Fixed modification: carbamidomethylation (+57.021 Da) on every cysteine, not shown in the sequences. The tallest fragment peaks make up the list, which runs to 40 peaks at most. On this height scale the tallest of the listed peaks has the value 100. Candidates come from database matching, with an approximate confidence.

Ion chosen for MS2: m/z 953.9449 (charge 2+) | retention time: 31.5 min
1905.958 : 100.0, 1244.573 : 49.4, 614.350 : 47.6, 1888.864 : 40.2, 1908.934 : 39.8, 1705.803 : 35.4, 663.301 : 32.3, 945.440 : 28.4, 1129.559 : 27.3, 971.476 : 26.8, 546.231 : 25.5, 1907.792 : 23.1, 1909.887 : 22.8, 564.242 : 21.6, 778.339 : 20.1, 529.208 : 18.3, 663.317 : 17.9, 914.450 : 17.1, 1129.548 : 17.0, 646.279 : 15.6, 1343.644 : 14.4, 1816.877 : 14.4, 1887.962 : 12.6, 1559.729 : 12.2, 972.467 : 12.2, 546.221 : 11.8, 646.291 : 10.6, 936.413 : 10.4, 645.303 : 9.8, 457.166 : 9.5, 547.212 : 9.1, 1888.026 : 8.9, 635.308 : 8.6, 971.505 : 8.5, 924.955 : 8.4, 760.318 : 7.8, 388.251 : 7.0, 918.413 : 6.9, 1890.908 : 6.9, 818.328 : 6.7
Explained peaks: {"388.251": "y4", "614.350": "y6 +PE", "914.450": "y9 +GDQ", "971.476": "y10 +G", "1129.548": "y12 +GT", "1244.573": "y13 +D", "1343.644": "y14 +V", "1705.803": "y18", "564.242": "b6", "663.317": "b7 +V", "778.339": "b8 +D", "936.413": "b10 +GT", "546.231": "b6-H2O", "547.212": "b6-NH3", "645.303": "b7-H2O", "646.279": "b7-NH3", "760.318": "b8-H2O", "818.328": "b9-NH3", "945.440": "parent-NH3++"}
Peptide: SNFGSAVDGTGGDQPEGALK - 0.90
Formula: C79H123N23O32; Matched intensity: 47%; Bonds covered: 8 of 19; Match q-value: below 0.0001; Protein: RagB/SusD family nutrient uptake outer membrane protein (D1632_07405, A0A3M7LB72); Location: 441-460; Neutral mass: 1905.875 Da

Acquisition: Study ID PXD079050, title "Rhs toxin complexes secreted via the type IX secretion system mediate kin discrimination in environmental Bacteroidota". The sample was taken from Chryseobacterium nematophagum. Experimental condition: material: culture supernatant (secreted proteins); genotype: wild type; time: overnight culture; extract: TCA precipitation. Cleavage enzyme: trypsin. Which instrument? timsTOF HT.